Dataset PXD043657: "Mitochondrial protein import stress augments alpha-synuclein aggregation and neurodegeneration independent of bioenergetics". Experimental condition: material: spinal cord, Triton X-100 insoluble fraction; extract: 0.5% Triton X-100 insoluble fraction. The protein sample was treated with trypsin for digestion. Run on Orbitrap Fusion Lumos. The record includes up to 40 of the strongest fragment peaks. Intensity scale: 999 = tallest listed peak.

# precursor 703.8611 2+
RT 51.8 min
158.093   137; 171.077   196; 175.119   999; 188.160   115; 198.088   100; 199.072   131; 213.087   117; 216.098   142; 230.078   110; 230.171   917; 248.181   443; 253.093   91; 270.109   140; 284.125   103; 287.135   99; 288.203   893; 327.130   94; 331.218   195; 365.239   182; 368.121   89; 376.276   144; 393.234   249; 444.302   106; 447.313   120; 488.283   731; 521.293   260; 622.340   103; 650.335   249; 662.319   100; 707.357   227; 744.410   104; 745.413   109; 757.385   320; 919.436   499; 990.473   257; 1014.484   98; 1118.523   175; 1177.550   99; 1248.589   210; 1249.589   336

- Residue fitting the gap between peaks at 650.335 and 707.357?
  Subtraction gives 57.022, which matches the residue mass of glycine (G) (57.021).

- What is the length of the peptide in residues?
  The peptide is 10 residues long.

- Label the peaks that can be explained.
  [(175.119, "y1"), (488.283, "y4"), (757.385, "y7"), (1014.484, "y9"), (393.234, "b1"), (521.293, "b2"), (650.335, "b3"), (707.357, "b4"), (919.436, "b6"), (990.473, "b7"), (158.093, "y1-NH3"), (287.135, "y2-NH3"), (365.239, "a1"), (622.340, "a3"), (213.087, "internal-PD"), (270.109, "internal-GPD"), (284.125, "internal-EGP"), (230.171, "whole tag")]

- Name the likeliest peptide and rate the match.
  [+229.1629]-YQEGPDAIER [99%]

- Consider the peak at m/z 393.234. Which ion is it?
  Ion b1 is the peak at m/z 393.234: the first residue (Y), charge 1+.

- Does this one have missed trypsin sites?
  None.